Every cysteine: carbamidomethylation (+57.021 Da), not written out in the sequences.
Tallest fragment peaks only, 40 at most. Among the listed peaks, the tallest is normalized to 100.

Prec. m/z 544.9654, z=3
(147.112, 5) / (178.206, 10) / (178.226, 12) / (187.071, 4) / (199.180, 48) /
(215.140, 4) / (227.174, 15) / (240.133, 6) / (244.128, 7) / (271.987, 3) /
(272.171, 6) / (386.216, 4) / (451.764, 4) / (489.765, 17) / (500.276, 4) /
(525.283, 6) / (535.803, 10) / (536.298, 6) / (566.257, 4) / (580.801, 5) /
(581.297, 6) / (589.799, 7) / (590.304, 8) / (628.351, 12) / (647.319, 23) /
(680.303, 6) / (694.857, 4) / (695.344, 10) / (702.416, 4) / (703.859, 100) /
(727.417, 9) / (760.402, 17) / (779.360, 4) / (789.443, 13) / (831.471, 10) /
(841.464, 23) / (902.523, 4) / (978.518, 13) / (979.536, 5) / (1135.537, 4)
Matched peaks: y2 272.171, y3 386.216, y4 628.351, y5 727.417, y6 841.464, y7 978.518, y7++ 489.765, y8++ 525.283, y9++ 589.799, y10++ 647.319, y11++ 703.859, y12++ 760.402, b2 227.174, y9-H2O++ 580.801, y9-NH3++ 581.297, y11-H2O++ 694.857, y11-NH3++ 695.344, a2 199.180, y9++ isotope 590.304
Sequence: IILDEAHNVK(+114.04)NPR (near certain)
Matched intensity: 72%
Backbone bonds with an ion: 11 of 12
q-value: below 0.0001
Protein match: Transcription termination factor 2 (TTF2, Q9UNY4)
Protein positions: 734-746
Observed mass: 1631.874 Da
Order not fixed by the main ion series: P12-R13

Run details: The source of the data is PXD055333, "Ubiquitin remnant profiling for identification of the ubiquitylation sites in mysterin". The sample was taken from Homo sapiens. Conditions of this sample: strain: HEK293T; material: cells; genotype: mysterin wild type overexpression; extract: K-ε-GG ubiquitin remnant peptide enrichment. Digestion of the proteins employed trypsin. How were the spectra acquired? On Orbitrap Fusion Lumos, using HCD.